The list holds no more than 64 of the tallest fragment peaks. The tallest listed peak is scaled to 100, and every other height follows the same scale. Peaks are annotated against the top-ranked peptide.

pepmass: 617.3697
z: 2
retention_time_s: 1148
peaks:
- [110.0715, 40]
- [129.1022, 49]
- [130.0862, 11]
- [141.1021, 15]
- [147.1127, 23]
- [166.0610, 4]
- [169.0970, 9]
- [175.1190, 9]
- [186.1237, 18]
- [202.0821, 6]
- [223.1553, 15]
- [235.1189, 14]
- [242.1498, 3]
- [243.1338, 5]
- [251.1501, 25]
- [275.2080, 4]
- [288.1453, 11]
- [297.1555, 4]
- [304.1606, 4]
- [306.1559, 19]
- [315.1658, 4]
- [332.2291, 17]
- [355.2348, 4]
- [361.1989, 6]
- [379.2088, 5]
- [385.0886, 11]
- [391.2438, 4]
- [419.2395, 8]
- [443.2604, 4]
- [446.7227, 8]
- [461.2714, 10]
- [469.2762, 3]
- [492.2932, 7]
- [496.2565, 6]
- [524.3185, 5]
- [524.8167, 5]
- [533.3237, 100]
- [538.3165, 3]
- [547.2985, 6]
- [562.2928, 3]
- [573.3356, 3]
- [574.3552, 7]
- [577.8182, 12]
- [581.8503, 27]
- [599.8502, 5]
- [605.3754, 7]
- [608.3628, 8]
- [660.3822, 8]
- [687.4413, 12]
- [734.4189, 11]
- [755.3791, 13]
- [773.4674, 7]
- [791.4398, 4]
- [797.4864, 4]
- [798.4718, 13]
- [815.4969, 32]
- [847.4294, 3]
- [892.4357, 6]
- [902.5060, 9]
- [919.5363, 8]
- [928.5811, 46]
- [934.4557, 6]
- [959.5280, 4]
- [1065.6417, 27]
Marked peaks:
110.0715: immonium H
129.1022: y_1-H2O
130.0862: y_1-NH3
141.1021: a_2
147.1127: y_1
169.0970: b_2
186.1237: internal GK
223.1553: internal HL-CO
235.1189: internal PH
242.1498: internal LQ
243.1338: internal IE
251.1501: internal HL
275.2080: y_2
288.1453: b_3-H2O
297.1555: internal EGK-H2O
306.1559: b_3
315.1658: internal EGK
332.2291: y_3
355.2348: internal LQL
379.2088: internal HLQ
391.2438: a_4
419.2395: b_4
443.2604: y_4-H2O
461.2714: y_4
492.2932: internal HLQL
524.3185: y_9-H2O²⁺
524.8167: y_9-H2O²⁺ 13C
533.3237: y_9²⁺
547.2985: b_5
573.3356: y_10-NH3²⁺
574.3552: y_5
581.8503: y_10²⁺
608.3628: precursor-H2O²⁺
660.3822: b_6
687.4413: y_6
773.4674: b_7
797.4864: y_7-H2O
798.4718: y_7-NH3
815.4969: y_7
902.5060: b_8
928.5811: y_8
959.5280: b_9
1065.6417: y_9
Best match: APHLQLIEGKK (confident)
PTMs: none
Calculated monoisotopic mass: 1232.7241 Da
Mass error: +0.6 ppm
Bonds covered: 10 of 10
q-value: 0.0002
Protein match: Band 4.1-like protein 2 (EPB41L2, O43491)
Location: 602-612
Organism: Homo sapiens

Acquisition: The origin of the sample is Homo sapiens. Experimental condition: material: right atrium biopsy; clinical group: mitral valve regurgitation; fraction: 7. Proteolytic enzyme: trypsin. Instrument = Q Exactive; fragmentation = HCD.